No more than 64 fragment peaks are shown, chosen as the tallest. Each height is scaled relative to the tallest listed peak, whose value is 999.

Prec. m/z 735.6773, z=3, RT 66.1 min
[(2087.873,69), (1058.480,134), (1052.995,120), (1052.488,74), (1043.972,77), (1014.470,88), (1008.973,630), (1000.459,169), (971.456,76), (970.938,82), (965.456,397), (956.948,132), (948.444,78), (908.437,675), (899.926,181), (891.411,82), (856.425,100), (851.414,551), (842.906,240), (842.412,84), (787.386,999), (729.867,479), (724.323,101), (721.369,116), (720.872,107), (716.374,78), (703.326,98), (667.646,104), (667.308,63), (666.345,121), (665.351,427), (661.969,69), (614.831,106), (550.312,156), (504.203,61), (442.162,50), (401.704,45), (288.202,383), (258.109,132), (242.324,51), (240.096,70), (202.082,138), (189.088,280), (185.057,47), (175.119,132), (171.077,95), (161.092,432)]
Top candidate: TSSNNQDETENLRCPVELR
ID confidence: 99%
Molecular formula: C87H145N29O36S; Monoisotopic mass: 2204.0128 Da; Share of listed intensity explained: 83%; Cleavages seen: 13 of 18; Protein: Vitellogenin (RvY_01073-1, A0A1D1UL42); Measured neutral mass: 2204.010 Da; Residues the ladder does not order: N11-R13, C14-E17
Assigned peaks:
- 161.092: a2
- 171.077: b2-H2O
- 175.119: y1
- 189.088: b2
- 202.082: internal SN
- 258.109: b3-H2O
- 288.202: y2
- 504.203: b5
- 550.312: y9++
- 614.831: y10++
- 665.351: y11++
- 716.374: y6
- 720.872: y12-H2O++
- 721.369: y12-H2O++ isotope
- 729.867: y12++
- 787.386: y13++
- 842.412: y14-H2O++
- 842.906: y14-NH3++
- 851.414: y14++
- 899.926: y15-NH3++
- 908.437: y15++
- 956.948: y16-NH3++
- 965.456: y16++
- 1000.459: y17-NH3++
- 1008.973: y17++
- 1043.972: y18-NH3++
- 1052.488: y18++
- 1052.995: y18++ isotope

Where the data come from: Organisms in this study: Ramazzottius varieornatus and Hypsibius exemplaris. Sample details: material: storage cells; treatment: starved 48 h. Protease used: trypsin. Which instrument and fragmentation? Orbitrap Exploris 480 and HCD.